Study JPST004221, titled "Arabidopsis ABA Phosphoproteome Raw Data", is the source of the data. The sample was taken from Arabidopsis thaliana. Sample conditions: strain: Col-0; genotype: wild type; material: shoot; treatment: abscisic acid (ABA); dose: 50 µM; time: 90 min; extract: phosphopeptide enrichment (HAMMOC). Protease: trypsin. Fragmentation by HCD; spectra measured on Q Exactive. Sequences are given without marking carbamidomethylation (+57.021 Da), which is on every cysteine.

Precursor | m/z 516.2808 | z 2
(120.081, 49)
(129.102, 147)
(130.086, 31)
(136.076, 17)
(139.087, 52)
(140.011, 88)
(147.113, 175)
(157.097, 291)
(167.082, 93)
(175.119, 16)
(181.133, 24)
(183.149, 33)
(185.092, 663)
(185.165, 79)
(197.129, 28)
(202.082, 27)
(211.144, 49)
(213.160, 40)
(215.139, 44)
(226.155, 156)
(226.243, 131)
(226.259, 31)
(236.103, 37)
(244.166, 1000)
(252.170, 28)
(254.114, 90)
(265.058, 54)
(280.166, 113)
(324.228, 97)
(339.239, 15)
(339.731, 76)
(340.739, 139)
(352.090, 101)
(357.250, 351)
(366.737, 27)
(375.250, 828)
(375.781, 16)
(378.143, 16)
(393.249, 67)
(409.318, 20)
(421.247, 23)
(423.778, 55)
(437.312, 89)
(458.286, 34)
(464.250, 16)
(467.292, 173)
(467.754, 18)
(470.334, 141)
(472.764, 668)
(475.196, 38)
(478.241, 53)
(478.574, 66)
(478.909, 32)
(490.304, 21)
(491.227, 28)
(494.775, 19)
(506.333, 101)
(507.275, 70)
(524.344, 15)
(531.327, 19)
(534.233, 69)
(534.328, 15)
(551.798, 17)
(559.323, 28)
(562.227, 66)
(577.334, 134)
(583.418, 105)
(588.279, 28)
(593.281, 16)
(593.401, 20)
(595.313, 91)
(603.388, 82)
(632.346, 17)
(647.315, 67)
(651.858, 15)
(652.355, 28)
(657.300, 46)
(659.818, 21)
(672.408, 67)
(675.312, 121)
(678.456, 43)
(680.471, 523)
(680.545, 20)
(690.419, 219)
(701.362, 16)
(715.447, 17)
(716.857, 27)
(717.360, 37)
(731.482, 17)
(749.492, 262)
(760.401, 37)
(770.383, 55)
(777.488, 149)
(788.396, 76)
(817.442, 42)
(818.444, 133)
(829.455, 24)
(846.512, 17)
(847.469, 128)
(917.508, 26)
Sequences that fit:
1) SPS(ph)PLLLPK | firm, 99%
Modifications: phosphorylation on S3; Molecular formula: C45H79N10O15P; Calculated monoisotopic mass: 1030.5464 Da; Bond coverage: 8 of 8; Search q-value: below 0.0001; Source protein: Proteasome subunit beta type-1 (PBF1, P42742); Residues: 161-169; Precursor neutral mass: 1030.547 Da; Order not shown by the fragments: none
Ion assignments:
m/z 244.166: y2+
m/z 375.250: y7-H3PO4++
m/z 472.764: y8++
m/z 185.092: b2+
m/z 680.471: y6+
m/z 357.250: y3+
m/z 157.097: a2+
m/z 749.492: y7-H3PO4+
m/z 690.419: b7-H3PO4+
m/z 147.113: y1+
m/z 467.292: parent-H3PO4++
m/z 226.155: y2-H2O+
m/z 129.102: y1-H2O+
m/z 470.334: y4+
m/z 340.739: y6++
m/z 577.334: b6-H3PO4+
m/z 847.469: y7+
m/z 675.312: b6+
m/z 583.418: y5+
m/z 352.090: b3+
m/z 324.228: internal PLL
m/z 167.082: b2-H2O+
m/z 254.114: b3-H3PO4+
m/z 437.312: internal PLLL
m/z 788.396: b7+
m/z 507.275: parent-H2O++
m/z 534.233: a5+
m/z 647.315: a6+
m/z 562.227: b5+
m/z 770.383: b7-H2O+
m/z 423.778: y8-H3PO4++
m/z 265.058: internal PS(ph)
m/z 211.144: internal PL
m/z 657.300: b6-H2O+
m/z 475.196: internal PS(ph)PL
m/z 760.401: a7+
m/z 183.149: internal PL-CO
m/z 130.086: y1-NH3+
m/z 588.279: internal PS(ph)PLL
m/z 491.227: internal S(ph)PLL
m/z 829.455: y7-H2O+
m/z 464.250: b5-H3PO4+
m/z 701.362: internal PS(ph)PLLL
m/z 378.143: internal S(ph)PL
m/z 339.239: y3-H2O+